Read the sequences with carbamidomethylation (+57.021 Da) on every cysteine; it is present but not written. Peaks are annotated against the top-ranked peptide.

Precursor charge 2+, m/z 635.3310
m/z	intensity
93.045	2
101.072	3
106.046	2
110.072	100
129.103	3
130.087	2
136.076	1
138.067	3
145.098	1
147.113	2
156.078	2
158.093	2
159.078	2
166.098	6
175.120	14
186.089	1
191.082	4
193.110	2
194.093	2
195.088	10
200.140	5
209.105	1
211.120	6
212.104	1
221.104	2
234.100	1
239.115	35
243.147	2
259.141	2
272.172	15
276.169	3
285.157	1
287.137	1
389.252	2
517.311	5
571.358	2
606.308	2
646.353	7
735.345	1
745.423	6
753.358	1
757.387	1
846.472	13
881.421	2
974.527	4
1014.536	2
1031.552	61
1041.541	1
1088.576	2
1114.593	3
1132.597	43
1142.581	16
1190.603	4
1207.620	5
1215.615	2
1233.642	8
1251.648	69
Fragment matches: 175.12 = y1; 276.17 = y2; 389.25 = y3; 517.31 = y4; 646.35 = y5; 745.42 = y6; 846.47 = y7; 974.53 = y8; 1031.55 = y9; 1132.60 = y10; 239.12 = b2; 753.36 = b7; 881.42 = b8; 158.09 = y1-NH3; 259.14 = y2-NH3; 1114.59 = y10-H2O; 221.10 = b2-H2O; 606.31 = b6-H2O; 735.35 = b7-H2O; 211.12 = a2; 159.08 = int. TG; 186.09 = int. GQ; 287.14 = int. TGQ; 101.07 = Imm-Q; 110.07 = Imm-H
Candidates:
1. HTGQTVEQITR [0.99]
Mods: none | Molecular formula: C52H88N18O19 | Calculated monoisotopic mass: 1268.6473 Da | Share of listed intensity explained: 64% | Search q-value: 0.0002 | Source protein: ATP-dependent Clp protease proteolytic subunit (clpP1, A0ABY3Z778) | Taxon: Streptomyces rimosus | Measured neutral mass: 1268.647 Da | Residues the ladder does not order: none

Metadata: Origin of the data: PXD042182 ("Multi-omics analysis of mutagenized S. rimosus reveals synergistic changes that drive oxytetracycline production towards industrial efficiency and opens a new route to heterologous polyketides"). The sample is from Streptomyces rimosus subsp. rimosus. Conditions of this sample: material: cells. Peptides were generated by digestion with trypsin. The instrument in this experiment was Q Exactive HF. Where isotope peaks gave a fragment's charge, it was converted to its singly charged m/z.